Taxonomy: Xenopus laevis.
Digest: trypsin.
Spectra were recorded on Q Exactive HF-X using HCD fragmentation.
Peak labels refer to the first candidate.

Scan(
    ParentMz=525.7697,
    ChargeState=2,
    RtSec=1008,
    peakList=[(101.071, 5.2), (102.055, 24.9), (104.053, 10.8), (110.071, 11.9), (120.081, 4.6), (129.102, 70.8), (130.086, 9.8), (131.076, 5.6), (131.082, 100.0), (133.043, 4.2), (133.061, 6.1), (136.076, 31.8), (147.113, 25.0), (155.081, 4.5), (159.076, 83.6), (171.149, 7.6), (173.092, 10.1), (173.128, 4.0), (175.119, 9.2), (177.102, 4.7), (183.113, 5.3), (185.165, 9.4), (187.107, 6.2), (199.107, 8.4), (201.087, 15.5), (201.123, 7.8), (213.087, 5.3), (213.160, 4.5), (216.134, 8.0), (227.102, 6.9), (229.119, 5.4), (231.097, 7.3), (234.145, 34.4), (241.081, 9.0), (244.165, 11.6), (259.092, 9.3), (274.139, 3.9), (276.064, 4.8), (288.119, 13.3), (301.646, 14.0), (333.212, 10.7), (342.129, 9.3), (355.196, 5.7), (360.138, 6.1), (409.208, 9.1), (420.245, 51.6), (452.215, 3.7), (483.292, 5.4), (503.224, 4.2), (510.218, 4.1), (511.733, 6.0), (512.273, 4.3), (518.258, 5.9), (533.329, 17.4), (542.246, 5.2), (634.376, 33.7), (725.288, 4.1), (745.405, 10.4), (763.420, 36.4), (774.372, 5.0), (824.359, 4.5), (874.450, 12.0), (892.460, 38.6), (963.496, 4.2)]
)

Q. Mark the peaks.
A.
mz,ion
147.11,y1 +K
234.15,y2 +S
333.21,y3 +V
420.25,y4 +S
533.33,y5 +I
634.38,y6 +T
763.42,y7 +E
892.46,y8 +E
963.50,y9 +A
159.08,b2 +SA
288.12,b3 +E
129.10,y1-18
130.09,y1-17
216.13,y2-18
745.41,y7-18
874.45,y8-18
131.08,a2
173.09,internal-AE-28
173.13,internal-IS-28
183.11,internal-IS-18
187.11,internal-SV
201.09,internal-AE
201.12,internal-IS
213.09,internal-ET-18
231.10,internal-ET
241.08,internal-EE-18
259.09,internal-EE
274.14,internal-SVS
342.13,internal-EET-18
360.14,internal-EET
102.06,imm. E

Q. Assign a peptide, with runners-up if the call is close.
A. {"SAEETISVSK": "99%"}

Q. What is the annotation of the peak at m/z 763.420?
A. For m/z 763.420, the assignment is y7: the last 7 residues (ETISVSK), charge 1+.

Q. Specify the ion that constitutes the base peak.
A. Peak m/z 131.082 -> a2: the first 2 residues (SA), charge 1+, minus CO.

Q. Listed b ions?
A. b2 and b3.